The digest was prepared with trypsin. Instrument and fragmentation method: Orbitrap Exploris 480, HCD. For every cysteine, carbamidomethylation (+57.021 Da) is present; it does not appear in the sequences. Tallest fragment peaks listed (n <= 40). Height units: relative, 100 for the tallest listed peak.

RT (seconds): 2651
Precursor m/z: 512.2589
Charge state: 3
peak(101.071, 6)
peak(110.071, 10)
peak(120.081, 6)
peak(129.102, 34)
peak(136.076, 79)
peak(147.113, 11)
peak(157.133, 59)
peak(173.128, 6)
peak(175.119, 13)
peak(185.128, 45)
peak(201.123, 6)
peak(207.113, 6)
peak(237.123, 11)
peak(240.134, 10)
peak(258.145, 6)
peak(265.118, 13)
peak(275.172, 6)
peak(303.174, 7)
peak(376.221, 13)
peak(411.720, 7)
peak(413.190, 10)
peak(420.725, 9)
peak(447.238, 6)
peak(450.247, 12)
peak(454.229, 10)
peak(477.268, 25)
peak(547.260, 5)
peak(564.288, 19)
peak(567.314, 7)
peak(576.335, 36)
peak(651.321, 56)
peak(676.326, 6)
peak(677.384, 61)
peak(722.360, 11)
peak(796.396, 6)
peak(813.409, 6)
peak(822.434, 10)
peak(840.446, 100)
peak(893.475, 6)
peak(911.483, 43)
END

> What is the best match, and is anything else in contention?
EKVDINNASNFQR
Posterior probability: 99%

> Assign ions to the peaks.
175.119	y1
303.174	y2
450.247	y3
564.288	y4
651.321	y5
722.360	y6
258.145	b2
813.409	b7
547.260	y4-NH3
240.134	b2-H2O
454.229	b4-H2O
567.314	b5-H2O
101.071	immonium Q
120.081	immonium F
Probable co-eluting peptide: LAYTVTTQK, charge 2, m/z 512.79; its peaks: y1 147.113, b2 185.128, y2 275.172, y3 376.221, y4 477.268, y5 576.335, y6 677.384, y7 840.446, y8 911.483